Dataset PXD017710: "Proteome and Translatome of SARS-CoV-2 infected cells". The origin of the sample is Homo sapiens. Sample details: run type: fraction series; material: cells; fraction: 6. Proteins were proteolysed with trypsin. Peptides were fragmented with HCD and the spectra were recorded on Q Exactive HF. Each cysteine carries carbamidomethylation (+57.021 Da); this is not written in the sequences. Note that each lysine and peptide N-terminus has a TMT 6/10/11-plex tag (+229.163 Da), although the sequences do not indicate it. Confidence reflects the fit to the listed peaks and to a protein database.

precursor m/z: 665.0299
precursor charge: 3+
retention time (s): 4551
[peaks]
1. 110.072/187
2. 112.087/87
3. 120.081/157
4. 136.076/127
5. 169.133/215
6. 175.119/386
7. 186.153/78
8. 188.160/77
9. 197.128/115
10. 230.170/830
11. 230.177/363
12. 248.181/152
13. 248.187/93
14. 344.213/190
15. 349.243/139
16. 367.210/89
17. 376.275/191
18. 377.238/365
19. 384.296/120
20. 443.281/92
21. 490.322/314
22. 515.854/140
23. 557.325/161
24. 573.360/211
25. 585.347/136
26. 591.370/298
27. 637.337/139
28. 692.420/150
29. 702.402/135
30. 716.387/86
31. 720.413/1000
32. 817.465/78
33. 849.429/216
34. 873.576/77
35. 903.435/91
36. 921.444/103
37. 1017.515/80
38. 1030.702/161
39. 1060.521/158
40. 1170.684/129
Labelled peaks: 175.119 (y1 +R); 367.210 (y6++); 637.337 (y12++); 377.238 (b1 +F); 490.322 (b2 +I); 591.370 (b3 +T); 720.413 (b4 +E); 817.465 (b5 +P); 585.347 (y5-NH3); 716.387 (y6-NH3); 1060.521 (y10-NH3); 573.360 (b3-H2O); 702.402 (b4-H2O); 349.243 (a1); 692.420 (a4); 169.133 (PV-CO internal); 197.128 (PV internal); 112.087 (Imm-R-NH3); 120.081 (Imm-F); 230.170 (tag ion)
Top candidate: FITEPVSGAEMGTLRR [strong]
Modified residues: only the fixed ones | Chemical formula: C84[13C]4H146N23[15N]O26S | Share of listed intensity explained: 64% | Backbone bonds with an ion: 7 of 15 | Neutral mass: 1992.068 Da | Order not fixed by the main ion series: V6-E10, M11-R15